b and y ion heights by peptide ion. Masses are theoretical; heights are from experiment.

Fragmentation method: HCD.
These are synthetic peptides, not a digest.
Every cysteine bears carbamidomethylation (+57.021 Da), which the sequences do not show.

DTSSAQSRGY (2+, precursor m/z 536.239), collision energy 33
182.081	3	y1
217.082	28	b2
239.103	4	y2
304.114	1	b3
305.651	3	y5^2
341.169	4	y6^2
384.685	2	y7^2
391.146	1	b4
395.204	6	y3
428.201	3	y8^2
462.183	1	b5
482.236	41	y4
590.242	1	b6
610.294	65	y5
681.331	65	y6
768.363	71	y7
833.375	4	b8
855.396	100	y8
890.396	2	b9

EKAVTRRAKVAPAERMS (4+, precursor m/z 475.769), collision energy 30
106.050	5	y1
345.666	100	y6^2
381.184	4	y7^2
393.191	13	y3
404.251	10	b11^3
436.602	3	b12^3
460.281	8	b13^3
522.234	55	y4
524.631	3	y14^3
548.310	51	y15^3
555.329	5	b15^3
570.354	5	b10^2
591.009	14	y16^3
593.271	76	y5
605.873	49	b11^2
689.917	2	b13^2
690.324	51	y6
761.361	5	y7

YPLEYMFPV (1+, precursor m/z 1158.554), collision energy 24
215.139	4	y2
362.207	3	y3
374.207	1	b3
493.248	1	y4
503.250	13	b4
656.311	2	y5
666.313	11	b5
785.354	2	y6
797.354	32	b6
944.422	100	b7
995.491	2	y8
1041.475	5	b8

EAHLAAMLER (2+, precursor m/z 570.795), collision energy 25
175.119	9	y1
201.087	1	b2
304.162	3	y2
338.146	45	b3
417.246	5	y3
451.230	21	b4
470.755	100	y8^2
506.274	14	y9^2
522.267	12	b5
548.286	11	y4
593.304	5	b6
619.323	29	y5
690.360	78	y6
724.345	2	b7
803.444	45	y7
837.429	2	b8
940.503	4	y8
966.471	2	b9

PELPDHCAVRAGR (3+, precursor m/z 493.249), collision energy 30
175.119	5	y1
227.103	47	b2
303.178	2	y3
340.187	12	b3
395.211	1	y7^2
463.741	52	y8^2
521.254	6	y9^2
552.266	2	b5
569.780	100	y10^2
626.322	46	y11^2
690.844	25	y12^2
789.415	2	y7

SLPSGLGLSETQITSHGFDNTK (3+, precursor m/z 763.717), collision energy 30
147.113	28	y1
201.123	53	b2
248.160	10	y2
362.203	20	y3
409.693	10	y7^2
477.230	32	y4
503.733	11	y9^2
674.828	26	y12^2
681.320	32	y6
782.866	57	y14^2
818.379	33	y7
839.408	25	y15^2
867.918	100	y16^2
905.411	25	y8
924.460	31	y17^2
952.971	62	y18^2
996.487	69	y19^2
1006.459	50	y9
1045.013	82	y20^2
1119.543	19	y10

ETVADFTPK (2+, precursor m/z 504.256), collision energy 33
147.113	32	y1
231.098	6	b2
244.166	100	y2
345.213	13	y3
492.282	13	y4
607.309	28	y5
678.346	53	y6
777.414	19	y7
878.462	5	y8

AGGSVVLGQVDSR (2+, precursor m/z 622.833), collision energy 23
129.066	1	b2
175.119	1	y1
186.087	2	b3
262.151	13	y2
273.119	8	b4
372.188	23	b5
377.178	8	y3
387.709	1	y7^2
437.243	2	y8^2
471.256	26	b6
476.246	9	y4
486.777	2	y9^2
530.293	1	y10^2
558.804	2	y11^2
584.340	26	b7
587.315	1	y12^2
604.305	10	y5
641.362	4	b8
661.326	100	y6
769.420	4	b9
774.410	73	y7
868.489	3	b10
873.479	64	y8
972.547	9	y9
983.516	5	b11
1059.579	1	y10
1116.601	1	y11